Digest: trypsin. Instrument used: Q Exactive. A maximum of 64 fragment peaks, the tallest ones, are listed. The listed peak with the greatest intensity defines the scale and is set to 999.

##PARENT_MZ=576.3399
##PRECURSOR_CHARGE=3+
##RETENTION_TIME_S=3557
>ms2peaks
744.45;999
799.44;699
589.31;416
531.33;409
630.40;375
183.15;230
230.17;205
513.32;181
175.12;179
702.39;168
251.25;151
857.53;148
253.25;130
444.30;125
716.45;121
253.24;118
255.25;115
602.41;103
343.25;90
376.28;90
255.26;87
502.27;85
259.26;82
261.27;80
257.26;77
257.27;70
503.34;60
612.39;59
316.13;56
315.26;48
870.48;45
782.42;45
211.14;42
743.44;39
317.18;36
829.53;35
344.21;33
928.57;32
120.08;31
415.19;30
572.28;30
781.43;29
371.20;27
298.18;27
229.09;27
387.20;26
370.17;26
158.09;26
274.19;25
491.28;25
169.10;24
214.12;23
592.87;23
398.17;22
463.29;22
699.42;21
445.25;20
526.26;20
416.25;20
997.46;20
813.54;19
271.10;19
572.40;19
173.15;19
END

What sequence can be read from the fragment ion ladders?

The precursor ion at m/z 576.3399 carries charge 3+, so its neutral mass is 1725.998 Da.

Reading the y ions from the C-terminus, with water plus a proton (19.018) as the start:
y1 175.12: +156.10 = R
y2 274.19: +99.07 = V
y4 445.25: +171.06 = possibly G + N
y5 502.27: +57.02 = G
y6 589.31: +87.04 = S
y7 702.39: +113.08 = L/I
y8 799.44: +97.05 = P
y9 870.48: +71.04 = A
Interval from the last y ion to the full peptide (MH+): 856.53 = unidentified residues

Starting from a proton (1.007), the b series reads from the N-terminus:
b1 343.25: +342.24 = L/I with the terminal +229.16
b2 444.30: +101.05 = T
b3 531.33: +87.03 = S
b4 630.40: +99.07 = V
b5 744.45: +114.05 = N
b6 857.53: +113.08 = L/I
b7 928.57: +71.04 = A

Putting the steps together: [+229.1629]-LTSVNLAPLSG{171.06}VR. This is not a full sequence. L = Leu or Ile.

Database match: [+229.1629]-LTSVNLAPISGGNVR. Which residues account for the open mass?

The gap of 171.06 is GN, calculated 171.064.
The whole peptide comes to 1725.994 Da, against 1725.998 measured.

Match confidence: confident, 99%
Assigned peaks:
158.09 y1-NH3
169.10 internal AP
175.12 y1
183.15 internal PI-CO
211.14 internal PI
214.12 internal VN
229.09 internal GGN
230.17 tag ion
274.19 y2
298.18 internal PIS
315.26 a1
316.13 internal SGGN
343.25 b1
371.20 y3-NH3
444.30 b2
445.25 y4
502.27 y5
503.34 a3
513.32 b3-H2O
526.26 internal PISGGN
531.33 b3
572.28 y6-NH3
589.31 y6
602.41 a4
612.39 b4-H2O
630.40 b4
702.39 y7
716.45 a5
744.45 b5
781.43 y8-H2O
782.42 y8-NH3
799.44 y8
829.53 a6
857.53 b6
870.48 y9
928.57 b7